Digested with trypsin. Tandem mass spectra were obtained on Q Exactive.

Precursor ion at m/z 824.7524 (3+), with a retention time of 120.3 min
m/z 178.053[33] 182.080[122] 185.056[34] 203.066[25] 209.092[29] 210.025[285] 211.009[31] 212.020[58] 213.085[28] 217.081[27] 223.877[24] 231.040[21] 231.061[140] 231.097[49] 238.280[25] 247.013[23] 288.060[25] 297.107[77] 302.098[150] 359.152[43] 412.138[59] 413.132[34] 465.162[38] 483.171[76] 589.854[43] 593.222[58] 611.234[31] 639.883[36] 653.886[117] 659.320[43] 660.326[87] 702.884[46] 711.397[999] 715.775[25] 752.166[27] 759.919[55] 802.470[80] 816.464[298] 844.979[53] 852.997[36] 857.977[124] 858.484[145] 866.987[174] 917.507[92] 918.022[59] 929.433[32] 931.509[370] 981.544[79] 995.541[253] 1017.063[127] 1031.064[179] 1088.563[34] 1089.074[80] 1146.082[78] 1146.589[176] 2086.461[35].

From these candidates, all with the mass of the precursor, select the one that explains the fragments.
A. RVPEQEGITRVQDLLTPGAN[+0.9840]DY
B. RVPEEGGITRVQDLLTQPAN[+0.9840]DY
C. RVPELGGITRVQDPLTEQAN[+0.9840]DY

C; RVPELGGITRVQDPLTEQAN[+0.9840]DY. Per candidate, the matched b and y ions number 8 for A, 8 for B and 16 for C.

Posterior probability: 99%
Ion assignments: 182.080 (y1) | 297.107 (y2) | 412.138 (y3) | 483.171 (y4) | 611.234 (y5) | 589.854 (b11^2+) | 653.886 (b12^2+) | 711.397 (b13^2+) | 759.919 (b14^2+) | 816.464 (b15^2+) | 866.987 (b16^2+) | 931.509 (b17^2+) | 995.541 (b18^2+) | 1031.064 (b19^2+) | 1088.563 (b20^2+) | 1146.082 (b21^2+) | 465.162 (y4-18) | 593.222 (y5-18) | 702.884 (b13-17^2+) | 857.977 (b16-18^2+) | 858.484 (b16-17^2+) | 203.066 (internal N[+0.9840]D-28) | 213.085 (internal DP) | 231.061 (internal N[+0.9840]D) | 231.097 (internal TE) | 302.098 (internal AN[+0.9840]D) | 1089.074 (b20^2+ isotope) | 1146.589 (b21^2+ isotope)